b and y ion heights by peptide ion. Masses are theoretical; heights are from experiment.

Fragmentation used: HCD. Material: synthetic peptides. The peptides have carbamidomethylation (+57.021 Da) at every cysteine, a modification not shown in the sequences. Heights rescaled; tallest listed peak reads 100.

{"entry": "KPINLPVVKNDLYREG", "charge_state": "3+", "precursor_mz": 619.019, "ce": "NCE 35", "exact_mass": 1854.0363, "peaks": {"205.082": [3, "y2"], "226.155": [11, "b2"], "332.213": [8, "b6^2"], "339.239": [9, "b3"], "361.183": [6, "y3"], "453.282": [6, "b4"], "497.751": [22, "y8^2"], "524.246": [23, "y4"], "547.285": [7, "y9^2"], "552.350": [2, "b10^2"], "566.366": [63, "b5"], "596.820": [2, "y10^2"], "637.330": [54, "y5"], "645.346": [41, "y11^2"], "663.419": [3, "b6"], "701.888": [7, "y12^2"], "752.357": [36, "y6"], "758.910": [12, "y13^2"], "762.487": [37, "b7"], "815.452": [10, "y14^2"], "861.556": [19, "b8"], "863.978": [23, "y15^2"], "866.400": [100, "y7"], "994.495": [47, "y8"], "1093.564": [20, "y9"], "1192.632": [8, "y10"], "1289.685": [43, "y11"], "1402.769": [2, "y12"]}}

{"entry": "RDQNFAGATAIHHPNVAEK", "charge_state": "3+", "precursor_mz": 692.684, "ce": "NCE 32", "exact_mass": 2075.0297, "peaks": {"147.113": [67, "y1"], "366.675": [30, "b6^2"], "466.241": [52, "y8^2"], "641.818": [68, "b12^2"], "657.357": [100, "y6"], "710.347": [56, "b13^2"], "732.342": [28, "b6"], "789.364": [29, "b7"], "794.416": [54, "y7"], "860.401": [30, "b8"], "865.430": [43, "b16^2"], "931.474": [52, "y8"], "965.469": [50, "b18^2"], "1032.486": [64, "b10"], "1145.570": [78, "b11"], "1282.629": [31, "b12"]}}

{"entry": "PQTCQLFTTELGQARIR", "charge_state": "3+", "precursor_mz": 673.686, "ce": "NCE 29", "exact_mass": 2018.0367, "peaks": {"175.119": [18, "y1"], "226.119": [44, "b2"], "288.203": [11, "y2"], "327.166": [12, "b3"], "407.256": [6, "y7^2"], "522.301": [3, "y9^2"], "572.825": [7, "y10^2"], "646.359": [24, "y11^2"], "702.902": [15, "y12^2"], "766.931": [12, "y13^2"], "846.946": [22, "y14^2"], "897.470": [100, "y15^2"], "961.499": [33, "y16^2"]}}

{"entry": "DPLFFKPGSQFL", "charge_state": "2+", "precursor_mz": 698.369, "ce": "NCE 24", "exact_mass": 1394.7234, "peaks": {"132.102": [4, "y1"], "213.087": [29, "b2"], "279.170": [36, "y2"], "326.171": [100, "b3"], "407.229": [2, "y3"], "423.231": [2, "b7^2"], "462.253": [1, "y8^2"], "473.239": [67, "b4"], "494.261": [1, "y4"], "495.258": [1, "b9^2"], "535.787": [1, "y9^2"], "551.282": [1, "y5"], "559.287": [16, "b10^2"], "592.329": [9, "y10^2"], "620.308": [33, "b5"], "632.822": [26, "b11^2"], "640.856": [13, "y11^2"], "648.335": [45, "y6"], "748.403": [9, "b6"], "776.430": [32, "y7"], "845.456": [1, "b7"], "902.477": [1, "b8"], "923.499": [85, "y8"], "989.509": [4, "b9"], "1070.567": [59, "y9"], "1117.568": [23, "b10"], "1183.651": [11, "y10"], "1264.636": [3, "b11"]}}

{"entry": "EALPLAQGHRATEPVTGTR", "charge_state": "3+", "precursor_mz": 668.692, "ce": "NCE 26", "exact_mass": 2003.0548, "peaks": {"175.119": [1, "y1"], "201.087": [18, "b2"], "314.171": [5, "b3"], "315.682": [1, "y6^2"], "544.296": [2, "y10^2"], "595.345": [1, "b6"], "612.826": [2, "y11^2"], "630.357": [4, "y6"], "641.337": [7, "y12^2"], "687.860": [1, "b13^2"], "705.366": [8, "y13^2"], "740.884": [16, "y14^2"], "759.400": [1, "y7"], "797.426": [8, "y15^2"], "845.953": [100, "y16^2"], "902.495": [6, "y17^2"]}}

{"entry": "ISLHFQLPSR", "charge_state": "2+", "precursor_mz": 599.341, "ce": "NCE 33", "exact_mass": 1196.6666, "peaks": {"175.119": [24, "y1"], "201.123": [12, "b2"], "262.151": [3, "y2"], "359.204": [21, "y3"], "442.741": [99, "y7^2"], "451.266": [8, "b4"], "472.288": [16, "y4"], "499.283": [14, "y8^2"], "542.799": [35, "y9^2"], "598.335": [5, "b5"], "600.346": [47, "y5"], "726.393": [9, "b6"], "747.415": [100, "y6"], "839.477": [5, "b7"], "884.474": [39, "y7"], "997.558": [8, "y8"], "1084.590": [7, "y9"]}}

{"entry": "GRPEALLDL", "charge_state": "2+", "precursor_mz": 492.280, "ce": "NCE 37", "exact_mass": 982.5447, "peaks": {"132.102": [47, "y1"], "214.130": [16, "b2"], "247.129": [36, "y2"], "256.135": [2, "b5^2"], "311.183": [1, "b3"], "312.677": [4, "b6^2"], "369.219": [1, "b7^2"], "440.225": [26, "b4"], "511.262": [65, "b5"], "624.346": [100, "b6"], "737.430": [25, "b7"], "852.457": [43, "b8"]}}

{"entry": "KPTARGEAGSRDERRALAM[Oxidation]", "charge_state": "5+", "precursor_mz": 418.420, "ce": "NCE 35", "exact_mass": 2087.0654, "peaks": {"166.053": [10, "y1"], "226.155": [1, "b2"], "237.090": [3, "y2"], "327.203": [1, "b3"], "350.174": [1, "y3"], "367.211": [6, "y6^2"], "409.546": [3, "b12^3"], "431.732": [100, "y7^2"], "450.230": [18, "y12^3"], "452.560": [1, "b13^3"], "478.251": [2, "b10^2"], "489.245": [2, "y8^2"], "493.244": [2, "y13^3"], "512.251": [1, "y14^3"], "564.285": [3, "y15^3"], "567.296": [5, "y9^2"], "580.307": [5, "b16^3"], "587.964": [3, "y16^3"], "621.646": [12, "y17^3"]}}

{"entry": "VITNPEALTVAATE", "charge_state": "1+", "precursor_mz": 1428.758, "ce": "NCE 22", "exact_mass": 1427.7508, "peaks": {"428.250": [2, "b4"], "591.298": [4, "y6"], "654.346": [8, "b6"], "704.383": [6, "y7"], "725.383": [41, "b7"], "775.420": [6, "y8"], "838.467": [84, "b8"], "904.462": [4, "y9"], "939.515": [56, "b9"], "1001.515": [35, "y10"], "1038.583": [100, "b10"], "1109.620": [94, "b11"], "1115.558": [5, "y11"], "1180.657": [89, "b12"], "1216.606": [4, "y12"], "1281.705": [41, "b13"]}}

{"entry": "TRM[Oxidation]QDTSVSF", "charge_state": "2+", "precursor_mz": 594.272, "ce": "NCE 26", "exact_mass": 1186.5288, "peaks": {"166.086": [45, "y1"], "253.118": [89, "y2"], "418.682": [8, "b7^2"], "468.216": [19, "b8^2"], "511.732": [30, "b9^2"], "749.325": [7, "b6"], "836.357": [30, "b7"], "935.425": [100, "b8"], "1022.457": [20, "b9"]}}

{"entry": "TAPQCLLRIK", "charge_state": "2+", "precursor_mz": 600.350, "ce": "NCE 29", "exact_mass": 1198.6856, "peaks": {"147.113": [3, "y1"], "173.092": [5, "b2"], "260.197": [1, "y2"], "401.752": [1, "y6^2"], "416.298": [2, "y3"], "465.781": [2, "y7^2"], "514.308": [100, "y8^2"], "529.382": [2, "y4"], "549.826": [5, "y9^2"], "642.466": [3, "y5"], "802.497": [10, "y6"], "930.555": [4, "y7"], "940.503": [1, "b8"], "1027.608": [12, "y8"]}}

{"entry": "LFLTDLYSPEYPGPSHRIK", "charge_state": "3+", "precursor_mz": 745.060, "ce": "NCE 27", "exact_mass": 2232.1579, "peaks": {"147.113": [27, "y1"], "261.160": [98, "b2"], "374.244": [17, "b3"], "446.262": [17, "y8^2"], "527.793": [13, "y9^2"], "640.841": [31, "y11^2"], "684.357": [42, "y12^2"], "765.889": [31, "y13^2"], "822.431": [39, "y14^2"], "879.944": [37, "y15^2"], "891.516": [29, "y8"], "930.468": [100, "y16^2"], "987.010": [86, "y17^2"], "1060.544": [31, "y18^2"], "1280.675": [19, "y11"]}}

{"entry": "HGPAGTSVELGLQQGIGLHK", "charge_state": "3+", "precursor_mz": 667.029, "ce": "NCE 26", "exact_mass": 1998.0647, "peaks": {"147.113": [17, "y1"], "195.088": [41, "b2"], "284.172": [28, "y2"], "354.177": [10, "b8^2"], "363.178": [12, "b4"], "397.256": [9, "y3"], "418.698": [36, "b9^2"], "440.754": [15, "y8^2"], "454.277": [41, "y4"], "475.241": [24, "b10^2"], "497.296": [14, "y9^2"], "503.751": [40, "b11^2"], "525.806": [25, "y10^2"], "560.293": [12, "b12^2"], "582.348": [23, "y11^2"], "608.279": [20, "b7"], "624.383": [56, "y6"], "646.870": [10, "y12^2"], "688.352": [18, "b14^2"], "707.347": [38, "b8"], "716.863": [35, "b15^2"], "752.441": [41, "y7"], "836.390": [100, "b9"], "880.500": [65, "y8"], "902.999": [64, "y18^2"], "926.987": [11, "b19^2"], "931.510": [52, "y19^2"], "949.474": [32, "b10"], "993.584": [21, "y9"], "1006.495": [76, "b11"], "1050.605": [61, "y10"], "1119.579": [29, "b12"], "1163.690": [21, "y11"], "1247.638": [19, "b13"]}}

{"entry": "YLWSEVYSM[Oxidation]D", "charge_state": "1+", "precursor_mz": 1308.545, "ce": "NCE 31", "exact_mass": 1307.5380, "peaks": {"277.155": [100, "b2"], "281.080": [71, "y2"], "368.112": [98, "y3"], "463.234": [50, "b3"], "550.266": [43, "b4"], "679.309": [41, "b5"]}}